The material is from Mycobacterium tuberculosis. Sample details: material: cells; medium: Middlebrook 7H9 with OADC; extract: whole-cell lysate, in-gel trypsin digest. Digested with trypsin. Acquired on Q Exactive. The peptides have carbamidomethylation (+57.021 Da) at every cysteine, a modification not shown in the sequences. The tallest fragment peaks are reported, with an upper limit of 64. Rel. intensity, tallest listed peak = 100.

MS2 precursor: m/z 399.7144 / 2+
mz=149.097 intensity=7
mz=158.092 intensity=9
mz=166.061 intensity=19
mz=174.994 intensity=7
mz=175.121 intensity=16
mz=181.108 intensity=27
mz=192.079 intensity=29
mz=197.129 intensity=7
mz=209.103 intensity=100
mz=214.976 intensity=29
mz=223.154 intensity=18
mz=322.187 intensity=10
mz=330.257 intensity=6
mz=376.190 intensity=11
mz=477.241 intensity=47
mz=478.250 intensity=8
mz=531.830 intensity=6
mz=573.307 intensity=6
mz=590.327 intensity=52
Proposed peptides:
1. AHITGGSR: 0.99
Modified residues: none | Monoisotopic mass: 797.4144 Da | Matched intensity: 67% | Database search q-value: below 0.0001 | Precursor neutral mass: 797.414 Da
Fragment assignments: 175.121 (y1), 376.190 (y4), 477.241 (y5), 590.327 (y6), 209.103 (b2), 322.187 (b3), 158.092 (y1-NH3), 573.307 (y6-NH3), 181.108 (a2)